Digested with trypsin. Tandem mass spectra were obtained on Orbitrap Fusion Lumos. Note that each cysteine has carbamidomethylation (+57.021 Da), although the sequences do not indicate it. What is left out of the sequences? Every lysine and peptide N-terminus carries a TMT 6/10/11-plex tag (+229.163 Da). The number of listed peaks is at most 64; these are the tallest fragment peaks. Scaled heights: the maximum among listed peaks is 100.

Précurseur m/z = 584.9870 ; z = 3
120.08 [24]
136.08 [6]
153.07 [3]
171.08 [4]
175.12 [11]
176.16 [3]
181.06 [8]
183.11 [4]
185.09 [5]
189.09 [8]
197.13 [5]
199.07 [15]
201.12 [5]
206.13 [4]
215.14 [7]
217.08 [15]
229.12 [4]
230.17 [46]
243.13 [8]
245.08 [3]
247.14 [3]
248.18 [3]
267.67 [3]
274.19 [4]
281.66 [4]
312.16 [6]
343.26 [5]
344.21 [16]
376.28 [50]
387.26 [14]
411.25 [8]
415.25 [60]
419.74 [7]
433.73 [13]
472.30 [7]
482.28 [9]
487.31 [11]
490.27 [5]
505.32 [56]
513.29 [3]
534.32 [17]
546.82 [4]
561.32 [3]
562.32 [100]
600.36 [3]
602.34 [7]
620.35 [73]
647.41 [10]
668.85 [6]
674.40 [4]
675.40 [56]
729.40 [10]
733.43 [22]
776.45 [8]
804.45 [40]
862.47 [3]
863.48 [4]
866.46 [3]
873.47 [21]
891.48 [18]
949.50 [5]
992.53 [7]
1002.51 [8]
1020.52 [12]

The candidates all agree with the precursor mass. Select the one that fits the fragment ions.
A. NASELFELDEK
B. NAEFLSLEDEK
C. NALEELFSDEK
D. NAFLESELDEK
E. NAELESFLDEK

Answer: D
Match counts for b and y ions: 9 for A, 9 for B, 5 for C, 13 for D and 8 for E.

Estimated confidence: almost certain, 99%
Annotated peaks: 376.28 [y1+ +K], 505.32 [y2+ +E], 620.35 [y3+ +D], 733.43 [y4+ +L], 862.47 [y5+ +E], 949.50 [y6+ +S], 344.21 [b1+ +N], 415.25 [b2+ +A], 562.32 [b3+ +F], 675.40 [b4+ +L], 804.45 [b5+ +E], 891.48 [b6+ +S], 1020.52 [b7+ +E], 487.31 [y2-H2O+], 602.34 [y3-H2O+], 873.47 [b6-H2O+], 1002.51 [b7-H2O+], 387.26 [a2+], 534.32 [a3+], 647.41 [a4+], 776.45 [a5+], 863.48 [a6+], 992.53 [a7+], 189.09 [int. ES-CO], 199.07 [int. ES-H2O], 201.12 [int. LD-CO], 215.14 [int. LE-CO], 217.08 [int. ES], 229.12 [int. LD], 243.13 [int. LE], 245.08 [int. DE], 120.08 [Imm-F], 230.17 [cleaved tag]